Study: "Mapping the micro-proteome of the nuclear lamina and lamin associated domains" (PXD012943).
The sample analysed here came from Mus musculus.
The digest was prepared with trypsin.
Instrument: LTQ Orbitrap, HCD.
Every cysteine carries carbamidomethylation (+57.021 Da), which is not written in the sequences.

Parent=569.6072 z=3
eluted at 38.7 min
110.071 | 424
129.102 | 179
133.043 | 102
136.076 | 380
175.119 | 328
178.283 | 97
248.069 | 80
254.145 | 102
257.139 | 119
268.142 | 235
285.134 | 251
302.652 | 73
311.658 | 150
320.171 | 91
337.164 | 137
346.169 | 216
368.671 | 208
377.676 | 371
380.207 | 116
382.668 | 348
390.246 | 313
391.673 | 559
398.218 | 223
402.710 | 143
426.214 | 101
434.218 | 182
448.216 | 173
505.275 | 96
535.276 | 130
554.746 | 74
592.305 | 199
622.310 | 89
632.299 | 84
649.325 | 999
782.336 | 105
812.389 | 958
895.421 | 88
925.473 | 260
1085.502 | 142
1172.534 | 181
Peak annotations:
y6 649.325
y7 812.389
b6++ 391.673
immonium H 110.071
immonium Y 136.076
b6-H2O++ 382.668
y1 175.119
y3 390.246
y8 925.473
b2 285.134
b4++ 268.142
b3 398.218
y5 592.305
y10 1172.534
b7++ 448.216
b5++ 311.658
y9 1085.502
b4 535.276
a2 257.139
b3-H2O 380.207
b6 782.336
immonium C(cam) 133.043
y4 505.275
b5 622.310
b7 895.421
y6-NH3 632.299
internal SC 248.069
b5-H2O++ 302.652
Candidates, best first: {"HFIHSCLYGSDSKR": "99%"}
Elemental formula: C74H111N23O22S; Calculated mass: 1705.7995 Da; Share of listed intensity explained: 79%; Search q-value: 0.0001; Protein match: U3 small nucleolar RNA-associated protein NOL7 (Nol7, Q9D7Z3); Organism: Mus musculus; Neutral mass: 1705.800 Da